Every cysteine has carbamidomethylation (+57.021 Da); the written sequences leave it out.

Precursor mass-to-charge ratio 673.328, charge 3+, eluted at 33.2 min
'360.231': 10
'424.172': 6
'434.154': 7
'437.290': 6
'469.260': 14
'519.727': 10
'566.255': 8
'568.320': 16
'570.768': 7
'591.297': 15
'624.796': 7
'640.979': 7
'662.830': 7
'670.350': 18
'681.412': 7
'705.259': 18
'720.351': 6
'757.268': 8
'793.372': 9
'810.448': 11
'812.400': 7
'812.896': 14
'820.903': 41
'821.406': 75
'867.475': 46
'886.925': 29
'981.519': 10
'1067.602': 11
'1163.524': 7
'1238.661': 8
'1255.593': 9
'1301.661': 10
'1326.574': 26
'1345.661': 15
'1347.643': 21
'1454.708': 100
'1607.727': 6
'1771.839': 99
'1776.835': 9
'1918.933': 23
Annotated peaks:
  469.260 y4
  568.320 y5 +V
  681.412 y6 +I
  810.448 y7 +E
  867.475 y8 +G
  1067.602 y10 +SI
  1238.661 y12 +GN
  670.350 y13^2 +T
  1454.708 y14 +D
  820.903 y15^2 +W
  1771.839 y16 +M
  1918.933 y17 +F
  812.400 y15-17^2
  821.406 y15^2 13C
Top candidate: VFMWDTGNSIGEIVGHQK 0.99
PTMs: none; Calculated mass: 2016.9727 Da; Bond coverage: 12 of 17; Measured neutral mass: 2016.962 Da; Order not shown by the fragments: G7-N8, S9-I10, G15-K18

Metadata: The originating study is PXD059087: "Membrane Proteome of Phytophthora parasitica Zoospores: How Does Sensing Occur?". The specimen is from Phytophthora nicotianae. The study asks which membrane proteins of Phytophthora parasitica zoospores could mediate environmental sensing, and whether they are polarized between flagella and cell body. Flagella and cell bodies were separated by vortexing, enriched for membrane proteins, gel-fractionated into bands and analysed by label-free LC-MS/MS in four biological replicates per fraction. Proteins were cut into peptides with trypsin. Tandem mass spectra were obtained on timsTOF Pro.